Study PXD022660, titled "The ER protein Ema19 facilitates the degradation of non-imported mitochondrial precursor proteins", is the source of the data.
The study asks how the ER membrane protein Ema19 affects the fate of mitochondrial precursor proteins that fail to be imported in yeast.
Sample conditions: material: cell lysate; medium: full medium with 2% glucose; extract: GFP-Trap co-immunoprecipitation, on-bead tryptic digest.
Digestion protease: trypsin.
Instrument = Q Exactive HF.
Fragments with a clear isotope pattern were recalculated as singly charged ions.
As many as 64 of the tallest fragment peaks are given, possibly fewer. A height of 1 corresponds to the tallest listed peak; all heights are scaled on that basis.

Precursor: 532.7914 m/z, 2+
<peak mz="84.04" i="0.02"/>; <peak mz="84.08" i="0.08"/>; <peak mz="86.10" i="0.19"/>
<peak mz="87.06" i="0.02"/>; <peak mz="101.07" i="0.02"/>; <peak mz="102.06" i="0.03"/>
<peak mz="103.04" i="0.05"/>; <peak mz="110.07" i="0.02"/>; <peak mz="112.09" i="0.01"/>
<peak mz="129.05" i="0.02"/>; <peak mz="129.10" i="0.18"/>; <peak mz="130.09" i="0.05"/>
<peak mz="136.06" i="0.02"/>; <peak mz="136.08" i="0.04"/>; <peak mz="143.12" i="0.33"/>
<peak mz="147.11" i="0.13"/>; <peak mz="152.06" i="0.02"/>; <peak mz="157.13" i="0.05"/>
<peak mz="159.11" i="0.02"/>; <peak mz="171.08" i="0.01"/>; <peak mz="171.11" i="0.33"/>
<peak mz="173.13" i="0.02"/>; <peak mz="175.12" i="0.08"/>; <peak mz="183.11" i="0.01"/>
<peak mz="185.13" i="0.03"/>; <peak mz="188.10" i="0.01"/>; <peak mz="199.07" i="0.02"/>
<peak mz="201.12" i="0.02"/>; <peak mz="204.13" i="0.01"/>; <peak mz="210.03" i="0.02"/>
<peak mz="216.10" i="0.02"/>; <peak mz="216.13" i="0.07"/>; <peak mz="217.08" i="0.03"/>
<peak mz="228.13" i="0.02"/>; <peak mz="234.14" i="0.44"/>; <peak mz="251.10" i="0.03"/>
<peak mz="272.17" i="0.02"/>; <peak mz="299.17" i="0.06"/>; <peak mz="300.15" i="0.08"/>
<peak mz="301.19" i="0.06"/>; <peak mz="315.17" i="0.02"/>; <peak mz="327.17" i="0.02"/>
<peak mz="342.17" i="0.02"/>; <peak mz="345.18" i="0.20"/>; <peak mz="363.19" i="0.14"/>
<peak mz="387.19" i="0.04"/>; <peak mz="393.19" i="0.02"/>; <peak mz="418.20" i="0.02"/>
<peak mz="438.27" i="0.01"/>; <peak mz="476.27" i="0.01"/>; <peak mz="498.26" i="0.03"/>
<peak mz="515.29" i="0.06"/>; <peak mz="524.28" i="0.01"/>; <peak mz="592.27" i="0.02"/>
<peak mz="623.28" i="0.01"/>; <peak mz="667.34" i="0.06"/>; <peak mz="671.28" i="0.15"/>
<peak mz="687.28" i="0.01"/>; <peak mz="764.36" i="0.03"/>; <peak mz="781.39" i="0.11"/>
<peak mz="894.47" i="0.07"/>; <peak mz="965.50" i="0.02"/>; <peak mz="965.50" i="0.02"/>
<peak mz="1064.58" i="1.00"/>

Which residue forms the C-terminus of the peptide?
Lysine, i.e. K.

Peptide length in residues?
It contains 10 residues.

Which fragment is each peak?
147.11 -> y1 +K; 438.27 -> y3 +KY; 667.34 -> y6 +GGD; 781.39 -> y7 +N; 894.47 -> y8 +L; 965.50 -> y9 +A; 171.11 -> b2 +VA; 129.10 -> y1-H2O; 130.09 -> y1-NH3; 764.36 -> y7-NH3; 143.12 -> a2; 524.28 -> parent-NH3++; 1064.58 -> parent; 299.17 -> int ALN; 84.08 -> immonium K-NH3; 86.10 -> immonium L/I; 87.06 -> immonium N; 136.08 -> immonium Y

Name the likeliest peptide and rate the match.
VALNGGDKYK [0.99]

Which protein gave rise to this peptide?
Lysophosphatidic acid:oleoyl-CoA acyltransferase 1 (LOA1, Q06508, Saccharomyces cerevisiae), residues 264 to 273.

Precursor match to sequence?
The m/z should be 532.7904 in theory, so the error is +1.9 ppm.